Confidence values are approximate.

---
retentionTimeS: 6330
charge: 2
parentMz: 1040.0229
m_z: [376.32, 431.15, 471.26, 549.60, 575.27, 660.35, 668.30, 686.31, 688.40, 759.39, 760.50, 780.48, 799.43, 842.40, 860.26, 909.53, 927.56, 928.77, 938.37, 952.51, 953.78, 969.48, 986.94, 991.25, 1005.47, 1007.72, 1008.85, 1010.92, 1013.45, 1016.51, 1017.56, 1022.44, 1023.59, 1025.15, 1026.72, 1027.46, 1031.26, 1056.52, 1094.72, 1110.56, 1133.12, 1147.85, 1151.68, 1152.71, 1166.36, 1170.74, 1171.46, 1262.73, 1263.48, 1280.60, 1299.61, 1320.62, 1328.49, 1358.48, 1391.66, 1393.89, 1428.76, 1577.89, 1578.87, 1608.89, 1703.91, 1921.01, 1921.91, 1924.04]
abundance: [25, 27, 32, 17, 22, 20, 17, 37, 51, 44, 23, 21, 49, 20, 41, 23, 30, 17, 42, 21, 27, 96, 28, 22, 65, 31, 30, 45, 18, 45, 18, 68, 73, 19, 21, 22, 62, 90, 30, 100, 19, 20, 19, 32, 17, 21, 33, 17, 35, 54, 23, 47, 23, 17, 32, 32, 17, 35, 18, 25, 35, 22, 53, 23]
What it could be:
1) (tmt)-SNSGLATYSPPMGPVSER - 90%
Elemental formula: C86[13C]4H144N23[15N]O30S
Calculated mass: 2078.0305 Da
Mass error: +0.3 ppm
Protein: Neurofibromin (NF1, P21359)
Position in protein: 856-873
Precursor neutral mass: 2078.031 Da
Marked peaks: 431.15 b2, 575.27 b4, 660.35 a5, 688.40 b5, 759.39 b6, 760.50 b6 13C, 842.40 b7-H2O, 952.51 y9-NH3, 969.48 y9, 1005.47 b8-H2O, 1023.59 b8, 1031.26 p-H2O^2, 1056.52 y10, 1110.56 b9, 1320.62 y12, 1391.66 y13

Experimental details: The sample originates from Homo sapiens. Digestion protease: trypsin. Instrument: Orbitrap Fusion, CID. Fragments were measured at unit resolution, so match them within 0.5 m/z.